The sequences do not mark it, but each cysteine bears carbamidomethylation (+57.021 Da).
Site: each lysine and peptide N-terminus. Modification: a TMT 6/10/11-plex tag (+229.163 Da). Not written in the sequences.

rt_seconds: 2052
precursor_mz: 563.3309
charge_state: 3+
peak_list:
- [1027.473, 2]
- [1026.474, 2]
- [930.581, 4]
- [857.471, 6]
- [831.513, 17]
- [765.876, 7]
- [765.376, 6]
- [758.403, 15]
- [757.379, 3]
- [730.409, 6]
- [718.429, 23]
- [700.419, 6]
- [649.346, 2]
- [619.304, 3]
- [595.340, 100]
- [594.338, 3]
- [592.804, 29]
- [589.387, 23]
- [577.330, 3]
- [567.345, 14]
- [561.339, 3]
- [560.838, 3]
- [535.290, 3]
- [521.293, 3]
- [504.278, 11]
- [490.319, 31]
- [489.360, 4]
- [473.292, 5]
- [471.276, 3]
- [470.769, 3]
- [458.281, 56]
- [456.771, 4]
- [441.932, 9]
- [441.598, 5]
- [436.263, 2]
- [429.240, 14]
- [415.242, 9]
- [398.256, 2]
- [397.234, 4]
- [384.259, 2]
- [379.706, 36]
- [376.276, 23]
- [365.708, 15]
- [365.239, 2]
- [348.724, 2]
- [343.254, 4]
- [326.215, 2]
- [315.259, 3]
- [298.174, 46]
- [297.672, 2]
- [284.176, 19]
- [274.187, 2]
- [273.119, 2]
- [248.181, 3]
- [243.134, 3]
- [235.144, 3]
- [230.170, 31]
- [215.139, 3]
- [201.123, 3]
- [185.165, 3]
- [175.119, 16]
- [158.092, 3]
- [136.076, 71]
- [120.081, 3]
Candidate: IDHYVIEVNK
Estimated probability: 99%
Formula: C72[13C]8H128N16[15N]2O21; Mass error: -0.1 ppm; Backbone bonds with an ion: 9 of 9; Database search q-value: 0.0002; Organism: Rattus norvegicus; Measured neutral mass: 1686.971 Da
Peaks accounted for: b3+ at 595.34 | imm Y at 136.08 | b2+ at 458.28 | b3++ at 298.17 | b4++ at 379.71 | cleaved tag at 230.17 | y2+ at 490.32 | y3+ at 589.39 | y4+ at 718.43 | y1+ at 376.28 | y5+ at 831.51 | b4+ at 758.40 | a3+ at 567.35 | b5++ at 429.24 | a4+ at 730.41 | b5+ at 857.47 | y4-H2O+ at 700.42 | y2-NH3+ at 473.29 | b1+ at 343.25 | y6+ at 930.58 | IE internal at 243.13 | IE-CO internal at 215.14 | b3-H2O+ at 577.33 | a1+ at 315.26

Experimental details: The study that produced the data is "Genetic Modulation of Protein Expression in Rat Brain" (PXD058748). The sample was taken from Rattus norvegicus. Recorded for this sample: material: whole brain. Protease used: trypsin. Instrument used: Orbitrap Fusion. Fragmentation used: HCD.